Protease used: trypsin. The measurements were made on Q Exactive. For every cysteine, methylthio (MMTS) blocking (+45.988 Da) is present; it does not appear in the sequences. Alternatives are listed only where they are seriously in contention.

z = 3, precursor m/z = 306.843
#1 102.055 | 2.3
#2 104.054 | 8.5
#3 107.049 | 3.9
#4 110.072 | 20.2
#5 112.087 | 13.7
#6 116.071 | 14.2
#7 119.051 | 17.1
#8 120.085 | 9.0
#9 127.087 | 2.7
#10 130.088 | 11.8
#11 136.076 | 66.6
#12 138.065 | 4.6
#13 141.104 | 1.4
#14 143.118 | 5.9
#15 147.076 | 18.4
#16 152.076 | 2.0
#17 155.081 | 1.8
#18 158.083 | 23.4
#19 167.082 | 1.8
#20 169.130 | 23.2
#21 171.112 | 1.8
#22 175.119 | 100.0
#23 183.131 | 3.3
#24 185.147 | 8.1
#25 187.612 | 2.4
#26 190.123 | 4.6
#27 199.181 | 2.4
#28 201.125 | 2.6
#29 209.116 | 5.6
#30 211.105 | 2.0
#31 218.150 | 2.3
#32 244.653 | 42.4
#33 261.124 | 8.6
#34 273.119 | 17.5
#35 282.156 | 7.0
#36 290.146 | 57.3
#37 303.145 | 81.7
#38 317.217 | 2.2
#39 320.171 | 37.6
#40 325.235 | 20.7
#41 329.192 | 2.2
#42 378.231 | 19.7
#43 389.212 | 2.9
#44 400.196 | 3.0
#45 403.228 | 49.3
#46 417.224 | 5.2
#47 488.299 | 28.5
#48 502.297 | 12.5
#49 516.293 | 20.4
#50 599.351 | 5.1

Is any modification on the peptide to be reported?
No modifications to list.

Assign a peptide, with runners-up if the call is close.
YRPVIDR (99%)

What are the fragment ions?
112.087 = immonium R-NH3, 136.076 = immonium Y, 152.076 = b2-NH3++, 175.119 = y1+, 209.116 = b3++, 273.119 = y2-NH3+, 290.146 = y2+, 303.145 = b2-NH3+, 320.171 = b2+, 378.231 = y6++, 400.196 = b3-NH3+, 403.228 = y3+, 417.224 = b3+, 488.299 = a4+, 502.297 = y4+, 516.293 = b4+, 599.351 = y5+